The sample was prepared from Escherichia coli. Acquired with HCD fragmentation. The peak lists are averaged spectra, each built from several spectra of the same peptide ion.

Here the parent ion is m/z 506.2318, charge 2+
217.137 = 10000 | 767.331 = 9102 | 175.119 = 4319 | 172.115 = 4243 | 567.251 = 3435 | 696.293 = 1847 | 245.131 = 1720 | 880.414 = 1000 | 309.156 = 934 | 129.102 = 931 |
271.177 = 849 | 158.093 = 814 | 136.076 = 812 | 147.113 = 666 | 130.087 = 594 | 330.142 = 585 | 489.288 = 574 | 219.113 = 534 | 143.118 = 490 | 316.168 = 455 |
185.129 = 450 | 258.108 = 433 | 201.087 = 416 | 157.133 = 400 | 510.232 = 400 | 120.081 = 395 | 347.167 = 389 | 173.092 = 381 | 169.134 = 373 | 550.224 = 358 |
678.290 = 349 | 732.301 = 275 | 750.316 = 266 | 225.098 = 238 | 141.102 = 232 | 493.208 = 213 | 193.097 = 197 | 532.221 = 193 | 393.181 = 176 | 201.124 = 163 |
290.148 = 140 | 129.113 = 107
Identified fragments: 129.113 [R immonium] | 136.076 [Y immonium] | 157.133 [IA-CO internal] | 158.093 [y1-NH3+] | 173.092 [AE-CO internal] | 175.119 [y1+] | 185.129 [IA internal] | 201.087 [AE internal] | 217.137 [a2+] | 245.131 [b2+] | 258.108 [AEG internal] | 290.148 [y2+] | 316.168 [b3+] | 330.142 [y3-NH3+] | 347.167 [y3+] | 493.208 [y4-NH3+] | 510.232 [y4+] | 550.224 [y5-NH3+] | 567.251 [y5+] | 696.293 [y6+] | 767.331 [y7+] | 880.414 [y8+]
Rank 1: MIAEGYGDR
Reliability: 0.99
Modifications: none | Molecular formula: C42H66N12O15S | Calculated mass: 1010.4491 Da | Backbone bonds with an ion: 8 of 8 | Stretches of unproven order: none